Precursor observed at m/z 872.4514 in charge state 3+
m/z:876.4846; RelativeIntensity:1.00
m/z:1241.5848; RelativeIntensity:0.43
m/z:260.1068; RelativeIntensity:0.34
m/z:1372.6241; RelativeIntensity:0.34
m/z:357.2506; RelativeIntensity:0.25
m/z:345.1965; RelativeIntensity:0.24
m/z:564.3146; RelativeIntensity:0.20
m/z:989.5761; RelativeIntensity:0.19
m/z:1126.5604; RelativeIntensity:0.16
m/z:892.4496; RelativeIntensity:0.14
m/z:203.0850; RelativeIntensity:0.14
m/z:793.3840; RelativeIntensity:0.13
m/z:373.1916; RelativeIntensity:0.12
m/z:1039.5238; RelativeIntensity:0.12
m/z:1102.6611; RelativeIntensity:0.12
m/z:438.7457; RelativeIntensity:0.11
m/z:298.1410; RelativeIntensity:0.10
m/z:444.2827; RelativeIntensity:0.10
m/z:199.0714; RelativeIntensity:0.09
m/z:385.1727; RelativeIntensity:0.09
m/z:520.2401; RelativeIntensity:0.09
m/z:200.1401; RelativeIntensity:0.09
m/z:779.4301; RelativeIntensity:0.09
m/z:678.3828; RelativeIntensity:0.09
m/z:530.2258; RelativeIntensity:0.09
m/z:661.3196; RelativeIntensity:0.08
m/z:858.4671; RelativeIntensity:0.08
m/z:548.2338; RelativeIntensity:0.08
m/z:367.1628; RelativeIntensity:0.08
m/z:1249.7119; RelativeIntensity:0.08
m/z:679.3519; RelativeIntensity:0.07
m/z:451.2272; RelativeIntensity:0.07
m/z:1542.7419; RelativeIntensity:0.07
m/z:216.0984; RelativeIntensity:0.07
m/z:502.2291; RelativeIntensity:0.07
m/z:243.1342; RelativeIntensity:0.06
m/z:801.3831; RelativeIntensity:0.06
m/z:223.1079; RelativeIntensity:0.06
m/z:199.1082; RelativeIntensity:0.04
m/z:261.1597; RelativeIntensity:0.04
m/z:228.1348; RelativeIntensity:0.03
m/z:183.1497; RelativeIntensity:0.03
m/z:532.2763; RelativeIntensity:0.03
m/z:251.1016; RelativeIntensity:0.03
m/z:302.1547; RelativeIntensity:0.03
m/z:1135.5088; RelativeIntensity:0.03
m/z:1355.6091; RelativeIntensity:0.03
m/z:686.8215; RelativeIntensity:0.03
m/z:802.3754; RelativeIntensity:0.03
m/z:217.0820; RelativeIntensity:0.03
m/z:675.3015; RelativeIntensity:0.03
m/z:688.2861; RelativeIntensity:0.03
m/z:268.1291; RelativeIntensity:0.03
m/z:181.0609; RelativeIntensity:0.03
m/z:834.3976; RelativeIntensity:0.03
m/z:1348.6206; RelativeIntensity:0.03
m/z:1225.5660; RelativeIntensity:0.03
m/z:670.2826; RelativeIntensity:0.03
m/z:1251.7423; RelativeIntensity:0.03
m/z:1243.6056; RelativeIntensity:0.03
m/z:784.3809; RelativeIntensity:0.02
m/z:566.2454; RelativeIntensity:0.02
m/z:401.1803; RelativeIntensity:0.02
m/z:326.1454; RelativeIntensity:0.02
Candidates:
1. ESVSYLESQQNTFLIPTSFSPLK - strong, 90%
Chemical formula: C119H183N27O39 | Calculated mass: 2614.3166 Da | Matched intensity: 46% | Bond coverage: 10 of 22 | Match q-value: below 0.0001 | Protein's organism: Mus musculus | Measured neutral mass: 2614.332 Da | Order not fixed by the main ion series: E1-S2, V3-Y5, L6-T12, S18-F19, P21-K23
Interpreted peaks:
m/z:876.4846; RelativeIntensity:1.00; ann:y8
m/z:1241.5848; RelativeIntensity:0.43; ann:?
m/z:260.1068; RelativeIntensity:0.34; ann:?
m/z:1372.6241; RelativeIntensity:0.34; ann:?
m/z:357.2506; RelativeIntensity:0.25; ann:y3
m/z:345.1965; RelativeIntensity:0.24; ann:?
m/z:564.3146; RelativeIntensity:0.20; ann:?
m/z:989.5761; RelativeIntensity:0.19; ann:y9
m/z:1126.5604; RelativeIntensity:0.16; ann:?
m/z:892.4496; RelativeIntensity:0.14; ann:?
m/z:203.0850; RelativeIntensity:0.14; ann:?
m/z:793.3840; RelativeIntensity:0.13; ann:?
m/z:373.1916; RelativeIntensity:0.12; ann:?
m/z:1039.5238; RelativeIntensity:0.12; ann:?
m/z:1102.6611; RelativeIntensity:0.12; ann:y10
m/z:438.7457; RelativeIntensity:0.11; ann:y8++
m/z:298.1410; RelativeIntensity:0.10; ann:b3-H2O
m/z:444.2827; RelativeIntensity:0.10; ann:y4
m/z:199.0714; RelativeIntensity:0.09; ann:b2-H2O
m/z:385.1727; RelativeIntensity:0.09; ann:b4-H2O
m/z:520.2401; RelativeIntensity:0.09; ann:internal PTSFS
m/z:200.1401; RelativeIntensity:0.09; ann:?
m/z:779.4301; RelativeIntensity:0.09; ann:y7
m/z:678.3828; RelativeIntensity:0.09; ann:y6
m/z:530.2258; RelativeIntensity:0.09; ann:?
m/z:661.3196; RelativeIntensity:0.08; ann:b6-H2O
m/z:858.4671; RelativeIntensity:0.08; ann:y8-H2O
m/z:548.2338; RelativeIntensity:0.08; ann:b5-H2O
m/z:367.1628; RelativeIntensity:0.08; ann:?
m/z:1249.7119; RelativeIntensity:0.08; ann:y11
m/z:679.3519; RelativeIntensity:0.07; ann:?
m/z:451.2272; RelativeIntensity:0.07; ann:?
m/z:1542.7419; RelativeIntensity:0.07; ann:?
m/z:216.0984; RelativeIntensity:0.07; ann:internal SQ
m/z:502.2291; RelativeIntensity:0.07; ann:?
m/z:243.1342; RelativeIntensity:0.06; ann:internal LE
m/z:801.3831; RelativeIntensity:0.06; ann:?
m/z:223.1079; RelativeIntensity:0.06; ann:internal SY-CO
m/z:199.1082; RelativeIntensity:0.04; ann:internal PT
m/z:261.1597; RelativeIntensity:0.04; ann:internal FL
m/z:228.1348; RelativeIntensity:0.03; ann:?
m/z:183.1497; RelativeIntensity:0.03; ann:?
m/z:532.2763; RelativeIntensity:0.03; ann:?
m/z:251.1016; RelativeIntensity:0.03; ann:internal SY
m/z:302.1547; RelativeIntensity:0.03; ann:?
m/z:1135.5088; RelativeIntensity:0.03; ann:?
m/z:1355.6091; RelativeIntensity:0.03; ann:?
m/z:686.8215; RelativeIntensity:0.03; ann:?
m/z:802.3754; RelativeIntensity:0.03; ann:?
m/z:217.0820; RelativeIntensity:0.03; ann:b2
m/z:675.3015; RelativeIntensity:0.03; ann:?
m/z:688.2861; RelativeIntensity:0.03; ann:?
m/z:268.1291; RelativeIntensity:0.03; ann:?
m/z:181.0609; RelativeIntensity:0.03; ann:?
m/z:834.3976; RelativeIntensity:0.03; ann:?
m/z:1348.6206; RelativeIntensity:0.03; ann:?
m/z:1225.5660; RelativeIntensity:0.03; ann:?
m/z:670.2826; RelativeIntensity:0.03; ann:?
m/z:1251.7423; RelativeIntensity:0.03; ann:?
m/z:1243.6056; RelativeIntensity:0.03; ann:?
m/z:784.3809; RelativeIntensity:0.02; ann:?
m/z:566.2454; RelativeIntensity:0.02; ann:b5
m/z:401.1803; RelativeIntensity:0.02; ann:?
m/z:326.1454; RelativeIntensity:0.02; ann:?

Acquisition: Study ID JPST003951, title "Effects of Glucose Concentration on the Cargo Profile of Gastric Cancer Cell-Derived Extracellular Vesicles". The biological material was derived from Mus musculus. EVs isolated from conditioned media of GAN-KP cells; proteins analysed by LC-MS/MS on a Q Exactive and searched against SwissProt Mus musculus. The peptides result from digestion with trypsin. Spectra from Q Exactive.